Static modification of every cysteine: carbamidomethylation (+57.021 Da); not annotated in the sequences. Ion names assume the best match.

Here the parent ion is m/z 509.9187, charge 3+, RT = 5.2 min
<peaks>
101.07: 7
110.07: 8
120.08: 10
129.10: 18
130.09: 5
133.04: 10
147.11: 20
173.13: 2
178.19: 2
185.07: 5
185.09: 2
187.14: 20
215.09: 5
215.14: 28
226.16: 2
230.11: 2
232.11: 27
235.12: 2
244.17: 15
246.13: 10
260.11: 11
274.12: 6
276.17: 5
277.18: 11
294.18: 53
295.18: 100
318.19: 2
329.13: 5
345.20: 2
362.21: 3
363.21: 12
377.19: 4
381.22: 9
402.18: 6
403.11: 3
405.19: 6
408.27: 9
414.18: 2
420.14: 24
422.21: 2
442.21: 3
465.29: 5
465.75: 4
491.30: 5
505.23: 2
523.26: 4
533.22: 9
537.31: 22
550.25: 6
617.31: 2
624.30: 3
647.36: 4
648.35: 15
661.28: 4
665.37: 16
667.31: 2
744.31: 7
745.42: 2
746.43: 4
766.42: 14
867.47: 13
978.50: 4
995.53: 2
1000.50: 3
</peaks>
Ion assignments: 147.11 [y1 +K], 244.17 [y2 +P], 381.22 [y3 +H], 537.31 [y5 +GV], 665.37 [y6 +Q], 766.42 [y7 +T], 867.47 [y8 +T], 995.53 [y9 +Q], 260.11 [b2 +CV], 420.14 [b3 +C], 533.22 [b4 +L], 661.28 [b5 +Q], 129.10 [y1-H2O], 130.09 [y1-NH3], 226.16 [y2-H2O], 648.35 [y6-NH3], 978.50 [y9-NH3], 744.31 [b6-H2O], 133.04 [a1], 232.11 [a2], 505.23 [a4], 402.18 [internal CLQ], 422.21 [internal QGVH], 101.07 [Q immonium], 110.07 [H immonium]
Suggested sequence: CVCLQTTQGVHPK
Probability correct: 99%
Mods: only the fixed ones
Chemical formula: C63H106N20O20S2
Precursor neutral mass: 1526.734 Da
Order not fixed by the main ion series: C1-V2, G9-V10

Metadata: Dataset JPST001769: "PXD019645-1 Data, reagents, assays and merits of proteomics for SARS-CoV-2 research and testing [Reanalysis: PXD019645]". The digest was prepared with trypsin. The peptides were measured on Orbitrap Fusion Lumos.